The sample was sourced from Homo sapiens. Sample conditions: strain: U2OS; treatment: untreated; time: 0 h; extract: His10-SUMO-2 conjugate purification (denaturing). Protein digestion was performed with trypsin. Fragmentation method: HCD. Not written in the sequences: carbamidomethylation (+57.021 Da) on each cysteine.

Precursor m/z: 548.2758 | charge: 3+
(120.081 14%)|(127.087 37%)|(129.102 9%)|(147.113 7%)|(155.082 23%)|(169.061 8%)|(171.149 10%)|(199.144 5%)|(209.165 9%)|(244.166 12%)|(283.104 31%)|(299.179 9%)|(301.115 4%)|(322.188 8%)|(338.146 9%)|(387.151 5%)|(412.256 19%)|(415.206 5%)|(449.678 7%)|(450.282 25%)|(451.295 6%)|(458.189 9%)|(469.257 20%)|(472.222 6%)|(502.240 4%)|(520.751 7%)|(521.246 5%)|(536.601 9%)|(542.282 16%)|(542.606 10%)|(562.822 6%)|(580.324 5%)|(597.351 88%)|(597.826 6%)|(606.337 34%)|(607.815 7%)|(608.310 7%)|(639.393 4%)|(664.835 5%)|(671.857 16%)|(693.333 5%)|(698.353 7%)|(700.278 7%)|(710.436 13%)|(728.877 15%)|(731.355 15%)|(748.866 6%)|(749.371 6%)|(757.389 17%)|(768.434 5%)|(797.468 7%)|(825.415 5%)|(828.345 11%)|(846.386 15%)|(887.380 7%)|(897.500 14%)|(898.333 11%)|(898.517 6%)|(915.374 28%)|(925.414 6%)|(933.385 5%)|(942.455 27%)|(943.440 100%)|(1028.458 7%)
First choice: EGNMSRGNSLFFRK, 99%
Error: +0.6 ppm; Intensity explained: 46%; Bonds covered: 11 of 13; Species: Homo sapiens
Assigned peaks:
y4+ 597.351
y10++ 606.337
b3-H2O+ 283.104
b9-H2O+ 915.374
y3+ 450.282
y13++ 757.389
y11++ 671.857
y12++ 728.877
F immonium 120.081
y5+ 710.436
b8-H2O+ 828.345
precursor-NH3+++ 542.606
y4++ 299.179
y1-H2O+ 129.102
b9-H2O++ 458.189
b6++ 338.146
b2-H2O+ 169.061
y6+ 797.468
y1+ 147.113
b10-H2O+ 1028.458
y10-NH3++ 597.826
y9++ 562.822
b9+ 933.385
y4-NH3+ 580.324
internal SRGN 415.206
b3+ 301.115